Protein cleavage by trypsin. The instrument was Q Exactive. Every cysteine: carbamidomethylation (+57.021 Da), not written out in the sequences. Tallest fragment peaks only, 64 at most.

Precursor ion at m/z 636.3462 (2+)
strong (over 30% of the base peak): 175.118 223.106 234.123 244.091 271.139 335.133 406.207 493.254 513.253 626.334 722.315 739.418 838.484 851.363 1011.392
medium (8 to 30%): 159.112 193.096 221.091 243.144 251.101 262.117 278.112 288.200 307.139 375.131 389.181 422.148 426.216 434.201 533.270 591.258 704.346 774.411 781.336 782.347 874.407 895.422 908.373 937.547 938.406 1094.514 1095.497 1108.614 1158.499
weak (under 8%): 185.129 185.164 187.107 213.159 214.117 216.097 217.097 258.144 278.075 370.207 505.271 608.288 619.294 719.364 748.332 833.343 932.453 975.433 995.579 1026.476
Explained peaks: y1 (175.118); a2 (193.096); int(GGV) (214.117); b2 (221.091); int(GGGV) (271.139); b3 (278.112); a4 (307.139); b4 (335.133); a5 (406.207); y3 (426.216); b5 (434.201); y4 (513.253); b6 (533.270); y5 (626.334); y6 (739.418); y7 (838.484); y8 (937.547); y11 (1108.614)
Sequence: YGGGVVLISHNR
Estimated probability: 99%
Modifications: none | Molecular formula: C56H90N18O16 | Calculated mass: 1270.6782 Da | Precursor error: -0.3 ppm | Explained intensity: 46% | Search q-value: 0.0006 | Precursor neutral mass: 1270.678 Da | Residues whose order the peaks leave open: H10-N11